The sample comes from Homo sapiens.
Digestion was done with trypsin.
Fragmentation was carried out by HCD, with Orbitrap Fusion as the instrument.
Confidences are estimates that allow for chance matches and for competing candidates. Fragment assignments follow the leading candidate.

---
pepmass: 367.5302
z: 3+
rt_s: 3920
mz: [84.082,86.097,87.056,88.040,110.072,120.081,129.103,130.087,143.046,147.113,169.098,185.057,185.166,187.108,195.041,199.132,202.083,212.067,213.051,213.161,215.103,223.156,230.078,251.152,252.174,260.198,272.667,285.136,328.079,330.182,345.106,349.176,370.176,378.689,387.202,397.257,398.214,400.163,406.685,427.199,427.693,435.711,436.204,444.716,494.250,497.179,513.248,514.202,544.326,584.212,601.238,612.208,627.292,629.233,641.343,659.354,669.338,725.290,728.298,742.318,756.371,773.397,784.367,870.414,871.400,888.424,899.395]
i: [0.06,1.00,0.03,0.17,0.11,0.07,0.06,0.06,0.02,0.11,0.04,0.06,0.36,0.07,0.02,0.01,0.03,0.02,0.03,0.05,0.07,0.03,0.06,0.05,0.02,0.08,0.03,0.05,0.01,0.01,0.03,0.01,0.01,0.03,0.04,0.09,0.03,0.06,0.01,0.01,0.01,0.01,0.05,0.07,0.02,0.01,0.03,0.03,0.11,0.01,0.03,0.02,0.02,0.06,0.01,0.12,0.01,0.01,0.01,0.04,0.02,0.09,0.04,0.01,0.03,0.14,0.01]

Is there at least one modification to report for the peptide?
No, none.

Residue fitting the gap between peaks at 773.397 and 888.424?
The residue mass of aspartate (D) is 115.027, which matches the gap of 115.027.

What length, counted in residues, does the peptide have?
It contains 9 residues.

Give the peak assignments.
| m/z | ion |
|---|---|
| 147.113 | y_1 |
| 260.198 | y_2 |
| 397.257 | y_3 |
| 199.132 | y_3++ |
| 544.326 | y_4 |
| 272.667 | y_4++ |
| 659.354 | y_5 |
| 330.182 | y_5++ |
| 773.397 | y_6 |
| 387.202 | y_6++ |
| 888.424 | y_7 |
| 444.716 | y_7++ |
| 494.250 | y_8++ |
| 213.161 | b_2 |
| 129.103 | y_1-H2O |
| 130.087 | y_1-NH3 |
| 641.343 | y_5-H2O |
| 756.371 | y_6-NH3 |
| 378.689 | y_6-NH3++ |
| 870.414 | y_7-H2O |
| 871.400 | y_7-NH3 |
| 435.711 | y_7-H2O++ |
| 436.204 | y_7-NH3++ |
| 185.166 | a_2 |
| 187.108 | internal-VD-CO |
| 202.083 | internal-DN-CO |
| 215.103 | internal-VD |
| 223.156 | internal-HI-CO |
| 230.078 | internal-DN |
| 251.152 | internal-HI |
| 285.136 | internal-FH |
| 345.106 | internal-DND |
| 400.163 | internal-DFH |
| 513.248 | internal-DFHI |
| 84.082 | imm. K-NH3 |
| 86.097 | imm. L/I |
| 87.056 | imm. N |
| 88.040 | imm. D |
| 110.072 | imm. H |
| 120.081 | imm. F |

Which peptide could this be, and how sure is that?
LVDNDFHIK, very high

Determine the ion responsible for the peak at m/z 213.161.
m/z 213.161 represents b_2, namely the first 2 residues (LV), charge 1+.